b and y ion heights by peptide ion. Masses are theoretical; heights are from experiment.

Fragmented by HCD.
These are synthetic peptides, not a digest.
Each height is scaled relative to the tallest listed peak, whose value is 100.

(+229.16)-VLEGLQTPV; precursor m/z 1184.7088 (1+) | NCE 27
215.14[2%] y2;
329.24[7%] b1;
442.32[10%] b2;
571.37[19%] b3;
628.39[9%] b4;
741.47[28%] b5;
856.48[2%] y8;
869.53[50%] b6;
970.58[100%] b7

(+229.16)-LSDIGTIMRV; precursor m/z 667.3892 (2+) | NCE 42
118.09[2%] y1;
274.19[8%] y2;
343.25[36%] b1;
405.23[5%] y3;
430.29[12%] b2;
518.31[4%] y4;
545.31[100%] b3;
608.85[8%] b9^2+;
619.36[3%] y5;
676.38[12%] y6;
715.42[41%] b5;
789.47[68%] y7;
816.47[58%] b6;
904.49[7%] y8;
929.55[13%] b7;
991.52[17%] y9

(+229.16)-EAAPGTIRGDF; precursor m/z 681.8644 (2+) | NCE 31
166.09[4%] y1;
281.11[2%] y2;
359.21[26%] b1;
430.25[26%] b2;
494.24[4%] y4;
501.29[54%] b3;
513.30[29%] b8^2+;
541.81[5%] b9^2+;
598.34[2%] b4;
599.32[100%] b10^2+;
607.32[2%] y5;
655.36[9%] b5;
756.41[27%] b6;
765.39[3%] y7;
862.44[49%] y8;
869.49[12%] b7;
933.48[21%] y9;
1004.52[41%] y10

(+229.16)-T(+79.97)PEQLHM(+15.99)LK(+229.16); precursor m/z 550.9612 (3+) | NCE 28
376.28[44%] y1;
387.23[83%] y4^2+;
411.18[83%] b1;
443.77[10%] y5^2+;
489.36[65%] y2;
507.80[15%] y6^2+;
508.24[69%] b2;
581.76[38%] b7^2+;
620.85[100%] y8^2+;
636.40[61%] y3;
637.28[20%] b3;
638.30[13%] b8^2+;
765.34[28%] b4;
773.45[14%] y4;
878.42[55%] b5

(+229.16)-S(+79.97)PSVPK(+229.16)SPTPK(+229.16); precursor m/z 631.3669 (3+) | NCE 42
237.17[2%] y2^2+;
376.28[16%] y1;
397.17[42%] b1;
473.33[100%] y2;
558.36[4%] y6^2+;
567.82[2%] b6^2+;
574.38[8%] y3;
606.89[88%] y7^2+;
656.42[13%] y8^2+;
671.43[34%] y4;
680.32[1%] b4;
699.94[4%] y9^2+;
748.47[17%] y10^2+;
758.46[21%] y5;
1212.77[6%] y7

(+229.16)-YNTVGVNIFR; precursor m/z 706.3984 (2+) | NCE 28
175.12[3%] y1;
393.23[1%] b1;
707.39[100%] b4;
977.53[1%] b7;
1019.56[1%] y9

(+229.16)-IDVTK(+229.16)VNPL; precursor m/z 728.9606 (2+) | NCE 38
229.15[21%] y2;
343.20[4%] y3;
343.25[18%] b1;
458.28[42%] b2;
508.33[34%] b5^2+;
557.35[11%] b3;
557.87[26%] b6^2+;
614.89[100%] b7^2+;
658.40[9%] b4;
663.41[9%] b8^2+;
799.52[4%] y5;
900.57[5%] y6;
999.64[9%] y7;
1015.66[4%] b5;
1114.67[11%] y8;
1228.77[7%] b7